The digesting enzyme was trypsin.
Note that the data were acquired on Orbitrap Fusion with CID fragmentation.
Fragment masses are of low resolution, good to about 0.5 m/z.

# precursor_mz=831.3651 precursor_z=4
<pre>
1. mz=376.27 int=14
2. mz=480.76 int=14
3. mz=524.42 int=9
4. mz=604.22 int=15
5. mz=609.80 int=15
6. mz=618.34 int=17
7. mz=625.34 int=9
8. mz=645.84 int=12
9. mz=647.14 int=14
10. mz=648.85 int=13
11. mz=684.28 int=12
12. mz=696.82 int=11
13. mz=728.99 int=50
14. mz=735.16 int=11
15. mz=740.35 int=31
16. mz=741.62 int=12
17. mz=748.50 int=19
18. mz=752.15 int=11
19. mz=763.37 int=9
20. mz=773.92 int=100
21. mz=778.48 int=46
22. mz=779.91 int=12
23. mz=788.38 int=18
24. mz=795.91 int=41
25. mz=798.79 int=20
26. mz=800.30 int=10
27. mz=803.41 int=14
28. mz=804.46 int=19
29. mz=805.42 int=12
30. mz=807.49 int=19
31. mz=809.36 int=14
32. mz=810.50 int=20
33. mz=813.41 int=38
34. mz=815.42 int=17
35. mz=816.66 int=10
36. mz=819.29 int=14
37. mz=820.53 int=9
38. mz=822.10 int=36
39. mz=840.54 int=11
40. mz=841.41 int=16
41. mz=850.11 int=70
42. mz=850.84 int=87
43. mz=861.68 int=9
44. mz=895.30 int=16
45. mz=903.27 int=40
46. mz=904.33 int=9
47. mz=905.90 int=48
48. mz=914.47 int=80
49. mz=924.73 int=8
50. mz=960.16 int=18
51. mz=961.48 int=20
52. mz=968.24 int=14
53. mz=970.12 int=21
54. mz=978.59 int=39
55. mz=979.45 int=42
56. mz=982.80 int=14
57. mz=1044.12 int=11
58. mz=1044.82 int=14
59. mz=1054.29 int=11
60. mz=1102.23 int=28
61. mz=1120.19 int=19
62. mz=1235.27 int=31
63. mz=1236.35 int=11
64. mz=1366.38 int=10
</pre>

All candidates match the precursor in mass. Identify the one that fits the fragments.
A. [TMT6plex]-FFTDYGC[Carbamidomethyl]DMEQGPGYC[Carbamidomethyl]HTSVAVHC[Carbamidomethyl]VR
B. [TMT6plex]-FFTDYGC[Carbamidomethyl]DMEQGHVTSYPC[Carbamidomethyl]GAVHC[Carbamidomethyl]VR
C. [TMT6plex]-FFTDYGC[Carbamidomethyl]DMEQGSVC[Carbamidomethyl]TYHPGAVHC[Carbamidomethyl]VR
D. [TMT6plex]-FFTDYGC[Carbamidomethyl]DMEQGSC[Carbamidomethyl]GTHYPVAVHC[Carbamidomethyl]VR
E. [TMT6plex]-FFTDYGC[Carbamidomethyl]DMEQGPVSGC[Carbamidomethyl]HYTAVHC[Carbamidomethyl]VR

Best fit: C
Totals of matched b and y ions: 23 for A, 23 for B, 27 for C, 24 for D and 22 for E.

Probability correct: 0.99
Marked peaks:
625.34 b3
648.85 y11(2+)
728.99 y12(2+) or y19-H2O(3+)
735.16 y19(3+)
740.35 b4
778.48 y13(2+)
788.38 y20(3+)
807.49 y21(3+)
822.10 y14(2+)
850.84 y15(2+)
861.68 y22(3+)
895.30 y8
903.27 b5
904.33 b5 isotope
914.47 y16(2+)
924.73 b14-H2O(2+)
960.16 b6
978.59 y17(2+)
982.80 y25(3+)
1044.82 y18(2+)
1102.23 b7-H2O or y19(2+)
1120.19 b7
1235.27 b8
1236.35 b8 isotope
1366.38 b9